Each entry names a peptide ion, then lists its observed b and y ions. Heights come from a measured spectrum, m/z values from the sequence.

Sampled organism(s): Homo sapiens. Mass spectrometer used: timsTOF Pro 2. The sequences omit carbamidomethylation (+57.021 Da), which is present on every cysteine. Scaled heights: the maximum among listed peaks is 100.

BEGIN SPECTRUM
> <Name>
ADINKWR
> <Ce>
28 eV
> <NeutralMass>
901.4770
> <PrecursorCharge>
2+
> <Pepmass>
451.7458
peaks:
(300.155,36.65) "b3"
(361.198,49.61) "y2"
(489.293,43.51) "y3"
(603.336,100.00) "y4"
(716.420,53.42) "y5"
(728.373,40.45) "b6"
(831.447,7.64) "y6"
END SPECTRUM

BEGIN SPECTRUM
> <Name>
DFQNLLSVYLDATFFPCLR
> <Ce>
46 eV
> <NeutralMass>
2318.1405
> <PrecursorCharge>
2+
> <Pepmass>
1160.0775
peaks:
(505.204,69.24) "b4"
(545.286,60.01) "y4"
(618.288,15.38) "b5"
(731.372,100.00) "b6"
(940.471,15.38) "y7"
(1239.619,16.92) "y10"
(1501.751,38.45) "y12"
(1588.783,33.84) "y13"
END SPECTRUM

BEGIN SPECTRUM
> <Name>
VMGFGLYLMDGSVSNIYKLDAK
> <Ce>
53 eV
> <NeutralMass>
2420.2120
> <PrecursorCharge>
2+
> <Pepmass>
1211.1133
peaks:
(333.177,37.94) "y3"
(574.356,67.24) "y5"
(605.312,43.12) "b6"
(737.419,17.24) "y6"
(1012.499,100.00) "b9"
(1051.578,44.82) "y9"
(1127.526,67.24) "b10"
(1294.700,63.77) "y12"
(1370.648,18.97) "b13"
(1409.727,17.24) "y13"
(1540.768,18.97) "y14"
(1653.852,77.59) "y15"
END SPECTRUM

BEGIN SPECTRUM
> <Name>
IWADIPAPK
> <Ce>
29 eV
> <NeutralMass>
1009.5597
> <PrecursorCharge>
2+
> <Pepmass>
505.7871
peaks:
(244.166,49.46) "y2"
(300.171,56.98) "b2"
(315.203,36.55) "y3"
(371.208,46.24) "b3"
(412.255,100.00) "y4"
(486.235,12.90) "b4"
(525.340,54.83) "y5"
(640.366,45.17) "y6"
(711.404,95.70) "y7"
(897.483,47.31) "y8"
END SPECTRUM